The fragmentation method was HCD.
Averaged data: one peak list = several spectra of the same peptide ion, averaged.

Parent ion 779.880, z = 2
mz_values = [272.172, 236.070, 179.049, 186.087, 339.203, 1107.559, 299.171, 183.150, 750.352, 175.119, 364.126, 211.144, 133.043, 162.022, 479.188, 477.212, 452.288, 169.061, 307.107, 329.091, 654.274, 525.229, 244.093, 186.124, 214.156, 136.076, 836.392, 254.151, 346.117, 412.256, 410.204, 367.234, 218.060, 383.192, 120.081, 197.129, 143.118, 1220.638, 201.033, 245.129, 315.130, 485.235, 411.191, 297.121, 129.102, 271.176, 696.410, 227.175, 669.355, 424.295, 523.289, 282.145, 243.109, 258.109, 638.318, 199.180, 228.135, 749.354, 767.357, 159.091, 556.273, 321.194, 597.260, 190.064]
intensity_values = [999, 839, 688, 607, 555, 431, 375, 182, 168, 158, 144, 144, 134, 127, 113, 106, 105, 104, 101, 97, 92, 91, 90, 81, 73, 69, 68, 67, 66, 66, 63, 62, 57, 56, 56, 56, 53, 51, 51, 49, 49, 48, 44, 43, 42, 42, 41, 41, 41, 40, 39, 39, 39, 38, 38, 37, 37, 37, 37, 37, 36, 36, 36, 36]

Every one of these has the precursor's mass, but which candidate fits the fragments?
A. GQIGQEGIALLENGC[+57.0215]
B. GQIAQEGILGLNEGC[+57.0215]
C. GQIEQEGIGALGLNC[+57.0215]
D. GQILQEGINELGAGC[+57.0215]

D (GQILQEGINELGAGC[+57.0215]).

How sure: firm, 99%
Explained peaks:
133.04 immonium C(cam)
169.06 b(2)-NH3
179.05 y(1)
186.09 b(2)
218.06 y(2)-H2O
236.07 y(2)
271.18 a(3)
282.15 b(3)-NH3
297.12 internal-QEG-H2O
299.17 b(3)
307.11 y(3)
315.13 internal-QEG
346.12 y(4)-H2O
364.13 y(4)
412.26 b(4)
477.21 y(5)
523.29 b(5)-NH3
669.36 b(6)